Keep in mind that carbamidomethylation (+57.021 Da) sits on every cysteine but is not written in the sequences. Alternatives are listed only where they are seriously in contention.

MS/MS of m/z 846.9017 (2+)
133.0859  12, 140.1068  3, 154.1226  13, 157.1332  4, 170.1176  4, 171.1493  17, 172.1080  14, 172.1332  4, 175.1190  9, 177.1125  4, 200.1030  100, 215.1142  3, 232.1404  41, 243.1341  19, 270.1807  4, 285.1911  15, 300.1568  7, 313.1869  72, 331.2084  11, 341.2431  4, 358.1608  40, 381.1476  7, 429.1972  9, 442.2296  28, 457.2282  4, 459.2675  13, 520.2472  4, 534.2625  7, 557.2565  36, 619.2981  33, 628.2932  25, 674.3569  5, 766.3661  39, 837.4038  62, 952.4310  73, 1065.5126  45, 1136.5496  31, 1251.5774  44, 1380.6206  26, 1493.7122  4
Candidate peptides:
1. [Carbamyl]-GVLEDALDAFCQVGR	90%
Molecular formula: C71H113N21O25S
Precursor error: -2.9 ppm
Intensity explained: 90%
Bonds covered: 13 of 14
From protein: Solute carrier family 35 member F6 (Slc35f6, Q8VE96)
Protein positions: 244-258
Protein's organism: Mus musculus
Stretches of unproven order: G1-V2
Annotation:
175.1190: y1
232.1404: y2
331.2084: y3
459.2675: y4
619.2981: y5
766.3661: y6
837.4038: y7
952.4310: y8
1065.5126: y9
1136.5496: y10
1251.5774: y11
1380.6206: y12
1493.7122: y13
200.1030: b2
313.1869: b3
442.2296: b4
557.2565: b5
628.2932: b6
215.1142: y2-NH3
172.1080: a2
285.1911: a3
243.1341: internal LE
300.1568: internal DAL
358.1608: internal LED
429.1972: internal LEDA
457.2282: internal VLED

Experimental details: The specimen is from Mus musculus. The proteins were cleaved with trypsin. The fragmentation method was HCD.